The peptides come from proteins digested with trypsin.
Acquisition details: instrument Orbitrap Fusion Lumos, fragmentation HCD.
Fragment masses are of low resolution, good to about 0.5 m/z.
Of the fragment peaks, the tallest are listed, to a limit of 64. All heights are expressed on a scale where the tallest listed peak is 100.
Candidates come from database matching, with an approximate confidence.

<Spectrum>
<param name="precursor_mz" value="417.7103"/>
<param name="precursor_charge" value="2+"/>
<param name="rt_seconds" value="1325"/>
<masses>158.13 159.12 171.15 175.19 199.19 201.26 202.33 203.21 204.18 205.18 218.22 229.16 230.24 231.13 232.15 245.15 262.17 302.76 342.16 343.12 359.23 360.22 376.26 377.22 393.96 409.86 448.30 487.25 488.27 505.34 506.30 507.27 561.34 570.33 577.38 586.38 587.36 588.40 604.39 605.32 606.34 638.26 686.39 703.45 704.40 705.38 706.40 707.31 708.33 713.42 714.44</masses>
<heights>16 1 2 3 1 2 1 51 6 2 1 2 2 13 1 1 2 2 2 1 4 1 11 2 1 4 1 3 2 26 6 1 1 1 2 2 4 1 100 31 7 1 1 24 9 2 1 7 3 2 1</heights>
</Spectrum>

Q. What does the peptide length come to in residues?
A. 7 residues in total.

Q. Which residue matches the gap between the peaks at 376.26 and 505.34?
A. The spacing of 129.08 matches glutamate (E), whose residue mass is 129.04.

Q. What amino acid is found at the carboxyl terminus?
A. Arginine [R].

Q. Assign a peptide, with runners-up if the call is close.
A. MVVENSR, probability 0.99

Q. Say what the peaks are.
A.
y(1)	175.19
y(3)	376.26
y(4)	505.34
y(5)	604.39
y(6)	703.45
b(2)	231.13
y(1)-17	158.13
y(3)-17	359.23
y(4)-18	487.25
y(5)-17	587.36
a(2)	203.21
y(3)-17+i	360.22
y(3)+i	377.22
y(4)+i	506.30
y(5)-17+i	588.40
y(5)+i	605.32
y(6)+i	704.40

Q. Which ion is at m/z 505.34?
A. It is y(4) at m/z 505.34: the last 4 residues (ENSR), charge 1+.

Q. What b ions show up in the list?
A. b2.

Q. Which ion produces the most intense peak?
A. The annotation at m/z 604.39 is y(5), which stands for the last 5 residues (VENSR), charge 1+.

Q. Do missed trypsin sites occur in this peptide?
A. None.